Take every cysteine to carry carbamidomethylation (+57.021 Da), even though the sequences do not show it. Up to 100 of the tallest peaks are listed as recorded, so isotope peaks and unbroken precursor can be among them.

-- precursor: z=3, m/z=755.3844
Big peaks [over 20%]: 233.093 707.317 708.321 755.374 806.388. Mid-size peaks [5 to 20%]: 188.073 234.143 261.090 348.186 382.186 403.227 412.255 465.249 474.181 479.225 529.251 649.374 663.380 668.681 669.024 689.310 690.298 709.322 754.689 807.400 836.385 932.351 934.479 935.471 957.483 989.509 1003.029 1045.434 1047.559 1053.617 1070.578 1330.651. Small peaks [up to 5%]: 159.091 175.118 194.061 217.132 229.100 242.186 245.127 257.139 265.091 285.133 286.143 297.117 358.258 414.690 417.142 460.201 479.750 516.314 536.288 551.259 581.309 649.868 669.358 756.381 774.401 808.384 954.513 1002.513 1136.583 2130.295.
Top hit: MEPFHFKNSVIKVPMMNSK, probability 0.90
Mods: none; Theoretical neutral mass: 2263.1316 Da; Precursor error: -0.1 ppm; Intensity explained: 54%; Cleavages seen: 8 of 18; Species: Homo sapiens; Order not fixed by the main ion series: M1-E2, P3-V10, P14-M15, S18-K19
Explained peaks:
  234.143 y2
  348.186 y3
  479.225 y4
  707.317 y6
  806.388 y7
  934.479 y8
  1047.559 y9
  261.090 b2
  1330.651 b11
  689.310 y6-H2O
  233.093 a2
  755.374 precursor+++
  217.132 internal PF-CO
  229.100 internal PM
  242.186 internal IK
  245.127 internal PF
  257.139 internal FH-CO
  285.133 internal FH
  382.186 internal PFH
  474.181 internal PMMN
  529.251 internal PFHF
  708.321 y6 isotope
  709.322 y6 2nd isotope

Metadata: The sample comes from Homo sapiens. Sample details: material: urine; method: MStern blot, Q Exactive, 75 min gradient, DDA. Cleavage enzyme: trypsin. Fragmentation | HCD.